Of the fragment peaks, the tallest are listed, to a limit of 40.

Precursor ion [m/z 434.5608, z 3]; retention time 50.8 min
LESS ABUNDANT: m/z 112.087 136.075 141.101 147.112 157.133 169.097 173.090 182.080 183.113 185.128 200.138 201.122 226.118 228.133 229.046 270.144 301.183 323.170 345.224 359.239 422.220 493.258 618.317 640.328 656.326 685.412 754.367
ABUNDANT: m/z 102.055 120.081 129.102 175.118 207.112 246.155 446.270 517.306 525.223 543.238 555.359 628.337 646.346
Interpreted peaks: 102.06 [Imm-E]; 112.09 [Imm-R-NH3]; 141.10 [a2]; 157.13 [LA-CO internal]; 169.10 [b2]; 173.09 [AT internal]; 175.12 [y1]; 183.11 [SL-H2O internal]; 185.13 [LA internal]; 201.12 [SL internal]; 246.16 [y2]; 270.14 [b3]; 323.17 [b4-H2O]; 359.24 [y3]; 446.27 [y4]; 517.31 [y5]; 525.22 [b6-H2O]; 543.24 [b6]; 628.34 [y6-H2O]; 646.35 [y6]; 656.33 [b7]
Interpretation: PATASDIEASLAR
Certainty: 99%
Modified residues: none; Molecular formula: C54H92N16O21; Calculated monoisotopic mass: 1300.6623 Da; Share of listed intensity explained: 61%; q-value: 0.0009; Protein: Succinate dehydrogenase flavoprotein subunit (VC_2089, Q9KQB1); Location: 431-443; Precursor neutral mass: 1300.661 Da; Order not fixed by the main ion series: P1-A2, A4-D6

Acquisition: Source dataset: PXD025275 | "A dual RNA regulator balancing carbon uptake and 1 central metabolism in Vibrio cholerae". The analysed material came from Vibrio cholerae O1 biovar El Tor str. N16961. Sample details: material: cell lysate immunoprecipitate; genotype: wild type with SPA-tagged vcdP over-expression plasmid; treatment: anti-FLAG pull-down; medium: LB; time: mid-log phase. Digest: trypsin. Acquisition details: instrument Q Exactive Plus, fragmentation HCD.